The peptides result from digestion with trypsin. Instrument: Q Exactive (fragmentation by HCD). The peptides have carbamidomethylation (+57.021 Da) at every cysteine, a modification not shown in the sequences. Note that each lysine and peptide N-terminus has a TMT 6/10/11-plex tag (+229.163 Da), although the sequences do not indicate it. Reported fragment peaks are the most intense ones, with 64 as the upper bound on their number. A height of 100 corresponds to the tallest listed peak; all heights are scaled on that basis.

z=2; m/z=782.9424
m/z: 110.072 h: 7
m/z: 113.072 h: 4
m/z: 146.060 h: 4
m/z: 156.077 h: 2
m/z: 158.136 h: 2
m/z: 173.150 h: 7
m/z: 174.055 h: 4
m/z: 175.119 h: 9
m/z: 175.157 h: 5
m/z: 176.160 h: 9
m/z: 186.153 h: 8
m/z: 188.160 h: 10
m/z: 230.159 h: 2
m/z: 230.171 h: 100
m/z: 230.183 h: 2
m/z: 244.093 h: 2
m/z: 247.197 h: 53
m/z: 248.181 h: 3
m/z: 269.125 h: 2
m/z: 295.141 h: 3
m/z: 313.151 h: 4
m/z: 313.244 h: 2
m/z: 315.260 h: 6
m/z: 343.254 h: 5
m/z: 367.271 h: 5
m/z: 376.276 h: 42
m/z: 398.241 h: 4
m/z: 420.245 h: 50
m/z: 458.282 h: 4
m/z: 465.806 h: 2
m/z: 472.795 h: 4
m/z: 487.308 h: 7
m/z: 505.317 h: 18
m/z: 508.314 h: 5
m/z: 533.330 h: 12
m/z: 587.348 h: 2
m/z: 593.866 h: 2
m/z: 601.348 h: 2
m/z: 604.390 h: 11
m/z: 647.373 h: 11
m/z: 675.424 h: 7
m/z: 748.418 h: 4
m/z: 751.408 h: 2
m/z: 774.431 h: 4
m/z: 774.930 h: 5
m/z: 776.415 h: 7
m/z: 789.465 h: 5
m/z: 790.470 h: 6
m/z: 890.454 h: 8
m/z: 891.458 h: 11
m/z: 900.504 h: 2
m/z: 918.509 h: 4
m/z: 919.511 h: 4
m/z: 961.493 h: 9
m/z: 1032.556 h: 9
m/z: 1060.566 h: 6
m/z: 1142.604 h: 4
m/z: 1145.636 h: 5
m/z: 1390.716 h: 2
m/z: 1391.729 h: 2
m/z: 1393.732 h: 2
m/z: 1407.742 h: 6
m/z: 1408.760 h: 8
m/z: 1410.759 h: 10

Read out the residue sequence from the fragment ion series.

The neutral mass is 1563.870 Da for the 2+ precursor at m/z 782.9424.

y series, reading in from the C-terminus, initial value water plus a proton (19.018):
y1 376.276: +357.258 = K(+229.16)
y2 505.317: +129.041 = E
y3 604.390: +99.073 = V
y4 675.424: +71.034 = A
y5 789.465: +114.041 = N
y6 918.509: +129.044 = E
y7 1032.556: +114.047 = N
y8 1145.636: +113.080 = L/I
The gap from the last y ion to the whole peptide (MH+) is 419.24, which corresponds to W(+3.99) with the terminal +229.16

b-ion ladder, read starting at the N-terminus, from a single proton (1.007):
b1 420.245: +419.238 = W(+3.99) with the terminal +229.16
b2 533.330: +113.085 = L/I
b3 647.373: +114.043 = N
b4 776.415: +129.042 = E
b5 890.454: +114.039 = N
b6 961.493: +71.039 = A
b7 1060.566: +99.073 = V
Last b ion to MH+ minus water: 486.30 = maybe E + K(+229.16); order not shown

Match: W(kyn)LNENAVEK, calculated mass 1563.866 Da. The steps do not tell L from I, so the letters chosen there are not shown by the ladders.

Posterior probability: 0.90
Identified fragments: 230.171 -> tag ion, 376.276 -> y1+, 420.245 -> b1+, 487.308 -> y2-H2O+, 505.317 -> y2+, 533.330 -> b2+, 604.390 -> y3+, 647.373 -> b3+, 675.424 -> y4+, 748.418 -> a4+, 774.431 -> parent-NH3++, 774.930 -> parent-NH3++ M+1, 776.415 -> b4+, 789.465 -> y5+, 890.454 -> b5+, 900.504 -> y6-H2O+, 918.509 -> y6+, 919.511 -> y6+ M+1, 961.493 -> b6+, 1032.556 -> y7+, 1060.566 -> b7+, 1145.636 -> y8+